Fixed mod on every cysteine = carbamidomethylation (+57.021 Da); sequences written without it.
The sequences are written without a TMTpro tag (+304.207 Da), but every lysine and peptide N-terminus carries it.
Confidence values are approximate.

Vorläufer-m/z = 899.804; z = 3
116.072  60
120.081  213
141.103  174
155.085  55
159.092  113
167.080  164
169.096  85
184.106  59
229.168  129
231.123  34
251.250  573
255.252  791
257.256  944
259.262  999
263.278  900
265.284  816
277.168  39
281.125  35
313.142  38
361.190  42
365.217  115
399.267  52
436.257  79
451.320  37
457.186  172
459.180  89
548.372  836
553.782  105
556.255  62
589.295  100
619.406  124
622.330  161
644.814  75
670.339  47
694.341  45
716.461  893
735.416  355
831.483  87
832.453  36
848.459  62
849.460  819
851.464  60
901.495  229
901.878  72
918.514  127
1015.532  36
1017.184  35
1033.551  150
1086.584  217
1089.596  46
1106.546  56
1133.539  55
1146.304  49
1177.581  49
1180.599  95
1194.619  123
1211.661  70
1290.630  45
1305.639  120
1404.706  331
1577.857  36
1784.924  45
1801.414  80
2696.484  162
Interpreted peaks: y1+ +K 451.320, y2+ +P 548.372, y3+ +A 619.406, y4+ +P 716.461, y5+ +D 831.483, y6+ +S 918.514, y7+ +D 1033.551, y8+ +F 1180.599, b1+ +M 436.257, b2+ +W 622.330, b3+ +I 735.416, b4+ +N 849.460, b6+ +PC 1106.546, b7+ +A 1177.581, b8+ +Q 1305.639, b9+ +V 1404.706, y6-NH3+ 901.495, y7-H2O+ 1015.532, PCAQ internal 457.186, PCAQV internal 556.255, F immonium 120.081, W immonium 159.092
Best hit: MWINPCAQVIFDSDPAPK
Reliability: secure
Mods: only the fixed ones; Chemical formula: C110[13C]14H191N25[15N]4O33S2; Explained intensity: 40%; Backbone bonds with an ion: 16 of 17; Precursor neutral mass: 2696.390 Da; Order not fixed by the main ion series: P5-C6

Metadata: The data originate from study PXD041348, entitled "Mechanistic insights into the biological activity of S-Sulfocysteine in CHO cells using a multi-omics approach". The sample was taken from Cricetulus griseus. Sample conditions: run type: fraction series; strain: CHO-K1 GS; material: cells; extract: tryptic peptides, high pH reversed-phase fraction; fraction: fraction 4. Proteolysis was carried out with trypsin. Acquisition was done on timsTOF Pro.